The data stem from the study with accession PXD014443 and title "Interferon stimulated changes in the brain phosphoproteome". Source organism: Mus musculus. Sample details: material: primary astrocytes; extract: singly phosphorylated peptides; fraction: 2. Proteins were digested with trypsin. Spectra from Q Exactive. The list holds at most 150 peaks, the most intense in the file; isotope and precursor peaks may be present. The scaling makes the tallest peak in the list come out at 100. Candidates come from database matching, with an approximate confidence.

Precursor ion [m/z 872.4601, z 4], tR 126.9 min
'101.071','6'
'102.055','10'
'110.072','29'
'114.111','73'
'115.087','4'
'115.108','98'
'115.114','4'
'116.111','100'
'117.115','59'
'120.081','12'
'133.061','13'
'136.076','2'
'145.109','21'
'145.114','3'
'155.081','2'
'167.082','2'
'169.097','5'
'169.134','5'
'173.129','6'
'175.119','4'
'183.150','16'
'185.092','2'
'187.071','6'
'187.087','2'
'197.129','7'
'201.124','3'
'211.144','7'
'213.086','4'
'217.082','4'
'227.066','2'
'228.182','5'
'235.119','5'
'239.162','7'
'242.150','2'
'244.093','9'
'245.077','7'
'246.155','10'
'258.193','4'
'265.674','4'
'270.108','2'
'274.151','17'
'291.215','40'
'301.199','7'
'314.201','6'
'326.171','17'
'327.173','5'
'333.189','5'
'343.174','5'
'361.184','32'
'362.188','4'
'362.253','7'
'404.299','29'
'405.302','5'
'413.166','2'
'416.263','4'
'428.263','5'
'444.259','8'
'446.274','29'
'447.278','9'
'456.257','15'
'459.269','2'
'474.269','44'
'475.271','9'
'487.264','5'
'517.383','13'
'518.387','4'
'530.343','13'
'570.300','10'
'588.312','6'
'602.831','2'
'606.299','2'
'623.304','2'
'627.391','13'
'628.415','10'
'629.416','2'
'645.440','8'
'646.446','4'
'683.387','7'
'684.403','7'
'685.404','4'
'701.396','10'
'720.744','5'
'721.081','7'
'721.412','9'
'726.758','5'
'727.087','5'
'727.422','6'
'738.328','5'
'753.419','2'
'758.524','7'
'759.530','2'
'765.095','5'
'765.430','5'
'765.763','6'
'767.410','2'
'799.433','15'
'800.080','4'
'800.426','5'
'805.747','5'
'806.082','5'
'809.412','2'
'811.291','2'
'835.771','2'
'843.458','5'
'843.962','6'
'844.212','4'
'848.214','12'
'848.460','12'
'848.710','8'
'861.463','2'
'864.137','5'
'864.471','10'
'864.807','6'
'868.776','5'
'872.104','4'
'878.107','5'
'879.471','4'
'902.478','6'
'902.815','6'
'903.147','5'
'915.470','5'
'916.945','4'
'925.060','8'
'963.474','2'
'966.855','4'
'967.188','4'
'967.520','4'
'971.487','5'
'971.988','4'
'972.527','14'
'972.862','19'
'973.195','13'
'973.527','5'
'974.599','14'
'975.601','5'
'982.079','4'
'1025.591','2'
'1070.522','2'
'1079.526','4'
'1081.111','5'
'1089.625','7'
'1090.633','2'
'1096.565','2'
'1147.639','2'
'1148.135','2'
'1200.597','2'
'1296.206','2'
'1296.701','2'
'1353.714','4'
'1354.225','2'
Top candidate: [iTRAQ4plex]-ESLPLDLS[Phospho]DDQSNSK[iTRAQ4plex]K[iTRAQ4plex]QDSEIQILK[iTRAQ4plex] (good)
Mods: an iTRAQ 4-plex tag on the N-terminus, phosphorylation on S8, an iTRAQ 4-plex tag on K15, an iTRAQ 4-plex tag on K16 and an iTRAQ 4-plex tag on K25 | Mass error: +3.5 ppm | Share of listed intensity explained: 62% | Bonds covered: 17 of 24 | Neutral mass: 3485.811 Da
Peak labels:
ion	m/z
reporter	116.111
reporter	115.108
reporter	114.111
reporter	117.115
b3	474.269
y1	291.215
b2	361.184
y2	404.299
a3	446.274
intact tag	145.109
b1	274.151
internal-PLD	326.171
internal-LP-CO	183.150
b3-H2O	456.257
b6	799.433
y7	974.599
y3	517.383
a1	246.155
imm(E)	102.055
y4-NH3	628.415
b3 isotope	475.271
internal-DQ	244.093
a3 isotope	447.278
y4	645.440
y12++	925.060
b5	684.403
y5	758.524
y8	1089.625
internal-LP	211.144
y15+++ 2nd isotope	727.422
imm(Q)	101.071
internal-SL-CO	173.129
y16+++ 2nd isotope	765.763
y7 isotope	975.601
y16+++ isotope	765.430
b2-H2O	343.174
y15+++	726.758
y2 isotope	405.302
a2	333.189
y15+++ isotope	727.087
y15-NH3++	1081.111
y16+++	765.095
internal-PLD isotope	327.173
b2 isotope	362.188
y3 isotope	518.387
y13++	982.079
y4 isotope	646.446
internal-SE	217.082
b5 isotope	685.404
reporter	115.114
internal-SL	201.124
y4-NH3 isotope	629.416
y8 isotope	1090.633
y14++	1025.591
internal-IQ	242.150
y5 isotope	759.530
b9-H3PO4	1096.565